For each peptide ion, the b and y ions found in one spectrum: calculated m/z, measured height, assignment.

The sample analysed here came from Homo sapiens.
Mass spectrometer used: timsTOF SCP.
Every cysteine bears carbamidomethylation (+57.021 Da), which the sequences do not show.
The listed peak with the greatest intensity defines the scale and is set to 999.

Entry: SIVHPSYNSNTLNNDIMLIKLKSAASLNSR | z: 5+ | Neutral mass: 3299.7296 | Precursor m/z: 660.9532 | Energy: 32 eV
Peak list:
376.194: 321 y3, 437.251: 280 b4,
489.278: 257 y4, 493.241: 674 b9^2,
550.262: 522 b10^2, 576.310: 348 y5,
587.849: 92 y11^2, 600.786: 619 b11^2,
621.336: 183 b6, 644.391: 426 y12^2,
647.347: 238 y6, 700.933: 353 y13^2,
718.384: 445 y7, 766.453: 999 y14^2,
784.399: 133 b7, 805.416: 564 y8,
822.995: 660 y15^2, 880.509: 280 y16^2,
898.442: 316 b8, 933.511: 215 y9,
985.474: 179 b9, 994.552: 390 y18^2,
1046.595: 302 y10
$$$$

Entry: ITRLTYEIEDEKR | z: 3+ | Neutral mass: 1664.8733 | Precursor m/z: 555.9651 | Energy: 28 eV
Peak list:
274.145: 514 y4^2, 303.214: 413 y2,
371.240: 402 b3, 432.257: 458 y3,
439.243: 999 b7^2, 459.730: 843 y7^2,
541.262: 469 y8^2, 547.283: 497 y4,
560.306: 642 b9^2, 585.372: 692 b5,
617.819: 452 b10^2, 676.326: 659 y5,
748.435: 547 b6, 776.902: 536 y12^2,
789.410: 469 y6, 877.478: 474 b7,
918.453: 340 y7, 990.562: 558 b8,
1182.564: 218 y9
$$$$

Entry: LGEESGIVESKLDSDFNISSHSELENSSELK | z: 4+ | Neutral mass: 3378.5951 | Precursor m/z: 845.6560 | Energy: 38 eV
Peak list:
300.155: 971 b3, 429.198: 825 b4,
516.230: 943 b5, 524.761: 618 y9^2,
636.807: 999 y11^2, 677.346: 465 y6,
679.346: 590 b13^2, 686.336: 354 b7,
785.404: 340 b8, 837.402: 562 y15^2,
914.447: 500 b9, 1048.516: 493 y9,
1054.505: 805 b20^2, 1069.480: 638 y19^2,
1126.022: 673 y20^2, 1135.548: 264 y10
$$$$

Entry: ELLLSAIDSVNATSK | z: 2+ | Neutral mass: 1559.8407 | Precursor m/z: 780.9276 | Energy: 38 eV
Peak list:
234.145: 873 y2, 335.193: 762 y3,
356.218: 999 b3, 406.230: 303 y4,
469.302: 584 b4, 520.273: 592 y5,
556.334: 488 b5, 619.341: 429 y6,
627.371: 866 b6, 706.373: 836 y7,
740.455: 533 b7, 821.400: 940 y8,
855.482: 525 b8, 934.484: 459 y9,
1005.521: 762 y10, 1092.553: 533 y11,
1205.637: 548 y12
$$$$

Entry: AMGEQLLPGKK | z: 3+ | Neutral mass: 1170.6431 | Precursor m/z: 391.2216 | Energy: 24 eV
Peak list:
332.229: 615 y3, 429.282: 999 y4,
517.208: 496 b5, 542.366: 692 y5,
630.292: 510 b6
$$$$

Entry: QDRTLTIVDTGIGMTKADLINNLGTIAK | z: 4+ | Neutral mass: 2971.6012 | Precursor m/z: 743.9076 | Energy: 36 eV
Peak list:
358.190: 772 b6^2, 414.732: 566 b7^2,
432.282: 560 y4, 464.267: 500 b8^2,
489.303: 516 y5, 501.242: 222 b4,
521.780: 444 b9^2, 572.304: 999 b10^2,
600.815: 566 b11^2, 602.387: 638 y6,
614.326: 344 b5, 715.373: 949 b6,
801.911: 516 b15^2, 801.948: 461 y15^2,
828.457: 400 b7, 830.459: 316 y16^2,
830.473: 516 y8, 887.001: 666 y17^2,
901.477: 427 b17^2, 915.511: 333 y18^2,
927.526: 339 b8, 966.035: 588 y19^2,
1015.533: 660 b19^2, 1023.549: 522 y20^2,
1073.083: 605 y21^2, 1242.705: 272 y12
$$$$

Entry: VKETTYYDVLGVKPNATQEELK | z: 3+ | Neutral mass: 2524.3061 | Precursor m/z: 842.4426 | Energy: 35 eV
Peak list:
228.171: 496 b2, 260.197: 877 y2,
357.213: 631 b3, 389.239: 588 y3,
443.221: 668 b7^2, 500.735: 674 b8^2,
515.264: 668 y9^2, 518.282: 447 y4,
559.309: 662 b5, 579.312: 656 y10^2,
635.322: 496 b11^2, 646.341: 405 y5,
657.357: 411 y12^2, 722.372: 478 b6,
748.903: 754 b13^2, 763.433: 153 y14^2,
820.946: 668 y15^2, 902.478: 380 y16^2,
940.494: 784 b17^2, 1000.462: 539 b8,
1029.521: 319 y9, 1034.533: 656 y18^2,
1085.057: 999 y19^2, 1099.531: 331 b9,
1133.566: 502 b20^2, 1149.579: 784 y20^2,
1157.616: 208 y10, 1313.706: 398 y12
$$$$

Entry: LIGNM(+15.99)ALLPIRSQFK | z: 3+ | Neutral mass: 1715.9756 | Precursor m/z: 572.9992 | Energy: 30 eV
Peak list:
389.732: 630 y6^2, 438.259: 999 y7^2,
494.801: 883 y8^2, 616.312: 664 b6,
660.379: 267 y11^2, 665.373: 534 y5,
729.396: 150 b7, 745.911: 650 y13^2,
802.453: 329 y14^2, 875.510: 301 y7,
988.594: 212 y8
$$$$

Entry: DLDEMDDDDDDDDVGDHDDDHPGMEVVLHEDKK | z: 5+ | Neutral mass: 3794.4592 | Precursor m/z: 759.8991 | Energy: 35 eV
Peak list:
275.208: 874 y2, 344.145: 720 b3,
473.188: 586 b4, 519.277: 605 y4,
691.361: 999 y12^2, 769.420: 500 y6,
1000.960: 596 y17^2
$$$$